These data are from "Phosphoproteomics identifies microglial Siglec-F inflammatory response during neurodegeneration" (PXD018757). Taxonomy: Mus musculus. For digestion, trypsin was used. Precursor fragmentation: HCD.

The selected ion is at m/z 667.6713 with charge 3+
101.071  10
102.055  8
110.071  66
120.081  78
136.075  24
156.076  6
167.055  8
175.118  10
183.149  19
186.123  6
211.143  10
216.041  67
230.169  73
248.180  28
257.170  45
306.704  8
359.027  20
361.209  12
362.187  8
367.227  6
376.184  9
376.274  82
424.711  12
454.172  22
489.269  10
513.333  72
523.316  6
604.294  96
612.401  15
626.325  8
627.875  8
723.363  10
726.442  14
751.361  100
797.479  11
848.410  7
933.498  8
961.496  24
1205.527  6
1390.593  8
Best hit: [TMT6plex]-MQDFPIY[Phospho]ANVHK[TMT6plex] (confident)
PTMs: a TMT 6/10/11-plex tag on the N-terminus, phosphorylation on Y7 and a TMT 6/10/11-plex tag on K12 | Calculated monoisotopic mass: 1999.9997 Da | Bonds covered: 11 of 11 | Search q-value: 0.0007 | Protein: Arf-GAP with Rho-GAP domain, ANK repeat and PH domain-containing protein 2 (Arap2, Q8BZ05) | Residues: 71-82 | Organism: Mus musculus | Neutral mass: 1999.992 Da | Stretches of unproven order: none
Fragment annotation: 751.361 [b4+], 604.294 [b3+], 376.274 [y1+], 120.081 [F immonium], 230.169 [tag ion], 513.333 [y2+], 216.041 [Y(ph) immonium], 110.071 [H immonium], 257.170 [y2++], 136.075 [Y immonium], 961.496 [b6+], 454.172 [int PIY[Phospho]], 183.149 [int PI-CO], 612.401 [y3+], 726.442 [y4+], 361.209 [b1+], 797.479 [y5+], 723.363 [a4+], 101.071 [Q immonium], 489.269 [b2+], 211.143 [int PI], 933.498 [a6+], 306.704 [y3++], 848.410 [b5+]